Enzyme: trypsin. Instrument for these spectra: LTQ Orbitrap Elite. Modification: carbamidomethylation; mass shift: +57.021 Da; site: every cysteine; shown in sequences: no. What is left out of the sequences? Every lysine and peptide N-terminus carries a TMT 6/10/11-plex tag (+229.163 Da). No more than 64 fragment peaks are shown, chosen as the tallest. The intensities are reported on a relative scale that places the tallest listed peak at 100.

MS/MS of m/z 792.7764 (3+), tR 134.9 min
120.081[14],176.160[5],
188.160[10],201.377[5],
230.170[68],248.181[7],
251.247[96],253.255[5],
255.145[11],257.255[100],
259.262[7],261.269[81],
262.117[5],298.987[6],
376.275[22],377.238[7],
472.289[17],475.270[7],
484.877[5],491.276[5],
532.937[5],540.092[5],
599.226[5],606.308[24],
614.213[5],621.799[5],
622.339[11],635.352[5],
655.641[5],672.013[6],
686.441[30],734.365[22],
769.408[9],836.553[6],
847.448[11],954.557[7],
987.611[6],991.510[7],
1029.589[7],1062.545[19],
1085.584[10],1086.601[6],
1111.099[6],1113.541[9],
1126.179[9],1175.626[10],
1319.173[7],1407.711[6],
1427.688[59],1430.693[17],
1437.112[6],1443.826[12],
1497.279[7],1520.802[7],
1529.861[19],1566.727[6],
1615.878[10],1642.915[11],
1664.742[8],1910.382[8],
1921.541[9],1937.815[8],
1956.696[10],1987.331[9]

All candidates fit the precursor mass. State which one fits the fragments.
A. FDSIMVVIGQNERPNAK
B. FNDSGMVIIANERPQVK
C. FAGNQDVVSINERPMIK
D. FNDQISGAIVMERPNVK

Candidate D. Counting the matched b and y ions gives 3 for A, 4 for B, 2 for C and 11 for D.

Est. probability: 99%
Interpreted peaks:
120.081,imm(F)
230.170,intact tag
376.275,y1+
377.238,b1+
491.276,b2+
606.308,b3+
686.441,y4+
734.365,b4+
847.448,b5+
954.557,y6-NH3+
991.510,b7+
1062.545,b8+
1085.584,y7-NH3+
1175.626,b9+
1529.861,y12+